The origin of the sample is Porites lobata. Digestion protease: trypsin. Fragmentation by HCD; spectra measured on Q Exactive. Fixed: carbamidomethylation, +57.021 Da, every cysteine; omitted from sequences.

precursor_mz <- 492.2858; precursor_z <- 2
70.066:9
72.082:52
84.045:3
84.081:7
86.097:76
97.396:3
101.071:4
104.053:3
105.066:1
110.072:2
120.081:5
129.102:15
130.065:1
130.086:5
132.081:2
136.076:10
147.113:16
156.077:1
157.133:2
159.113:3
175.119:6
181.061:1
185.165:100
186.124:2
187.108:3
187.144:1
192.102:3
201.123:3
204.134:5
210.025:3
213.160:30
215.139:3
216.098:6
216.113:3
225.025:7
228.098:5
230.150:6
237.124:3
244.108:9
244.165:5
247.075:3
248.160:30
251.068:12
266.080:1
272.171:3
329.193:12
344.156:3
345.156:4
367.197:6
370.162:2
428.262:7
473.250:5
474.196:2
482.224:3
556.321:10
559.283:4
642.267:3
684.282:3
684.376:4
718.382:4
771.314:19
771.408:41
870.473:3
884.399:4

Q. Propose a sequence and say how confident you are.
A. LVSQQVGPR (99%)

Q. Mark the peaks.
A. 185.165 (a2) | 86.097 (immonium L/I) | 72.082 (immonium V) | 771.408 (y7) | 213.160 (b2) | 329.193 (y3) | 556.321 (y5) | 70.066 (immonium P) | 428.262 (y4) | 175.119 (y1) | 216.098 (int. SQ) | 684.376 (y6) | 101.071 (immonium Q) | 272.171 (y2) | 84.045 (immonium Q-NH3) | 187.108 (int. VS) | 870.473 (y8) | 344.156 (int. SQQ) | 159.113 (int. VS-CO)